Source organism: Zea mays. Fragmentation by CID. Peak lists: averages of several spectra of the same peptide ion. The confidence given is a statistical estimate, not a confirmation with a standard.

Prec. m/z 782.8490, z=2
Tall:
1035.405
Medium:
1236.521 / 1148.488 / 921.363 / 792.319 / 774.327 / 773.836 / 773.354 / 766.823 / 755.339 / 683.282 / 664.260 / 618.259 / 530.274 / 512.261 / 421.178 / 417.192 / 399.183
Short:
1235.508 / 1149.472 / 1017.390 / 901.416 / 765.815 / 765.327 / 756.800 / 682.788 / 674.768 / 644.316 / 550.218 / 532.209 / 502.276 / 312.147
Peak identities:
b3-18 312.147
b4-18 399.183
b4 417.192
y3 421.178
a5 502.276
b5-18 512.261
b5 530.274
y4-18 532.209
y4 550.218
y10^2 618.259
b6 644.316
y5 664.260
y11^2 682.788
b7-18 755.339
b7 773.354
parent-18^2 773.836
parent-17^2 774.327
y6 792.319
b8 901.416
y7 921.363
y8-18 1017.390
y8 1035.405
y9 1148.488
y9+i 1149.472
y10 1235.508
y10+i 1236.521
Proposed sequence: LSESINEQNENC[Carbamidomethyl]K - 99%
Modified residues: carbamidomethylation on C12 | Calculated mass: 1563.6835 Da | Intensity explained: 89% | Bonds covered: 9 of 12 | Residues the ladder does not order: L1-S2, N11-K13